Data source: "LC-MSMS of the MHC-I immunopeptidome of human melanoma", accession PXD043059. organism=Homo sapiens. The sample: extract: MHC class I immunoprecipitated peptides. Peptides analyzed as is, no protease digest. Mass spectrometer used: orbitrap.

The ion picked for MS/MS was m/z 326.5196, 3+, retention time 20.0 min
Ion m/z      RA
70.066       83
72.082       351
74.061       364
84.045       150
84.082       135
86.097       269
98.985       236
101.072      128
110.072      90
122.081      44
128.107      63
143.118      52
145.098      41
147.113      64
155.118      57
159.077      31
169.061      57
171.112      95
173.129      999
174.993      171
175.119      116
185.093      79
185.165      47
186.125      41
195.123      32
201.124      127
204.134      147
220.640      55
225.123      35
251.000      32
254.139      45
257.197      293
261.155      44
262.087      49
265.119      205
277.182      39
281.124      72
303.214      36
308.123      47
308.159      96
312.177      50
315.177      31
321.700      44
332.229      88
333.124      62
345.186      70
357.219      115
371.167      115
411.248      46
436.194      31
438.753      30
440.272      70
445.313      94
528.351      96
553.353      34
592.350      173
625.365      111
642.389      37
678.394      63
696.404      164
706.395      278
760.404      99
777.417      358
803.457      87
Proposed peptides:
1. TVANM(+15.99)IKGK | firm
PTMs: oxidation on M5 | Error: -0.6 ppm | Observed mass: 976.537 Da | Order taken from the database: none
Peak assignments: 72.082 -> imm(V) | 74.061 -> y(1)^2 | 84.082 -> imm(K-17) | 86.097 -> imm(L/I) | 143.118 -> internal VA-28 | 147.113 -> y(1) | 171.112 -> internal VA | 173.129 -> a(2) | 186.125 -> y(2)-18 | 201.124 -> b(2) | 204.134 -> y(2) | 262.087 -> internal NM(+15.99) | 332.229 -> y(3) | 333.124 -> internal ANM(+15.99) | 345.186 -> y(6)-17^2 | 438.753 -> y(8)^2 | 445.313 -> y(4) | 528.351 -> y(5)-64 | 592.350 -> y(5) | 642.389 -> y(6)-64 | 706.395 -> y(6) | 760.404 -> y(7)-17